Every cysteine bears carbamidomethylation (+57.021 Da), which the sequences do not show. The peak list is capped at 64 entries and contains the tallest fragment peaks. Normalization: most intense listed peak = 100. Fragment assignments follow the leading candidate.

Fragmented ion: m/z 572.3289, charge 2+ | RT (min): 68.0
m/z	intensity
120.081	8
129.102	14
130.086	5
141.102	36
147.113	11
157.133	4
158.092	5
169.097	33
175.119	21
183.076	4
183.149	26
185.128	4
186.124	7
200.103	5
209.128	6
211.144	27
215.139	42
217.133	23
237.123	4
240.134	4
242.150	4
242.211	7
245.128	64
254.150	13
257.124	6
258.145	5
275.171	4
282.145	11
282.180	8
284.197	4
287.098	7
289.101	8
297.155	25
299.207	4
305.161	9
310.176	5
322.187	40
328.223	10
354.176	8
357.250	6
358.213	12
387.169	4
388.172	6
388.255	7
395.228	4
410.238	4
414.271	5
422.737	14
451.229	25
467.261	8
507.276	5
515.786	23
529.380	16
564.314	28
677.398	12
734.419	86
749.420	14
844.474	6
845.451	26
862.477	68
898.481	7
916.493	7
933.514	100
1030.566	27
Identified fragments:
175.119 y_1 +R
322.187 y_2 +F
451.229 y_3 +E
564.314 y_4 +I
677.398 y_5 +L
734.419 y_6 +G
862.477 y_7 +Q
933.514 y_8 +A
1030.566 y_9 +P
515.786 y_9(2+)
211.144 b_2 +LP
282.180 b_3 +A
410.238 b_4 +Q
467.261 b_5 +G
158.092 y_1-NH3
305.161 y_2-NH3
844.474 y_7-H2O
845.451 y_7-NH3
422.737 y_7-H2O(2+)
916.493 y_8-NH3
507.276 y_9-NH3(2+)
183.149 a_2
141.102 int. PA-CO
169.097 int. PA
200.103 int. AQ
257.124 int. AQG
284.197 int. GLI
297.155 int. PAQ
354.176 int. PAQG
120.081 F immonium
First choice: LPAQGLIEFR (prob. 99%)
Modifications: none | Molecular formula: C53H86N14O14 | Calculated mass: 1142.6448 Da | Mass error: -1.4 ppm | Intensity explained: 67% | Bond coverage: 9 of 9 | Observed mass: 1142.643 Da | Residues whose order the peaks leave open: none

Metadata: Sample source (organism): Homo sapiens. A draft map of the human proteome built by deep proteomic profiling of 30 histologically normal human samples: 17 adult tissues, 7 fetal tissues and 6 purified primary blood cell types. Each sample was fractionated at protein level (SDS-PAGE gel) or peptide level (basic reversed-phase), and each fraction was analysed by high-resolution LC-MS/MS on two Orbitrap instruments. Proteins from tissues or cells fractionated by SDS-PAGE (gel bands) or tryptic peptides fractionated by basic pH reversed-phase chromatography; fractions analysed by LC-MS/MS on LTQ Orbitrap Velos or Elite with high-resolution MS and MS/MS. Conditions of this sample: clinical group: histologically normal; time: adult; material: CD4+ T cells; extract: basic reversed-phase peptide fractionation; method: basic reversed-phase fractionation, LTQ Orbitrap Elite; fraction: 17. Fragmentation = HCD.